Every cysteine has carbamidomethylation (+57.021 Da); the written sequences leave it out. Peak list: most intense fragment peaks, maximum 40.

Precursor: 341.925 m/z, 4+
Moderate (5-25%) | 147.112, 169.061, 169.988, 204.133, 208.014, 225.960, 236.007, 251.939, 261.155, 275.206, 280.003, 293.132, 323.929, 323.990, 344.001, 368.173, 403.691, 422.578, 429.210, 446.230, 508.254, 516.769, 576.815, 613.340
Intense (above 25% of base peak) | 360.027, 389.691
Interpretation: FGQGAHHALGQGGK, probability 0.99
Modified residues: none
Calculated monoisotopic mass: 1363.6745 Da
Share of listed intensity explained: 33%
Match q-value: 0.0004
Precursor neutral mass: 1363.671 Da
Assignments:
261.16	y3
147.11	y1
429.21	y5-NH3
204.13	y2
508.25	y11-NH3++
446.23	y5
368.17	b7++
613.34	y7-NH3
516.77	y11++
403.69	b8++

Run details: The sample under study is from Cricetulus griseus. Experimental condition: strain: CHO-K1 (monoclonal antibody producing); material: cells; medium: SFM-II; treatment: 37 °C (no shift). Protease: trypsin. Fragment spectra were generated by HCD and measured on Orbitrap Eclipse.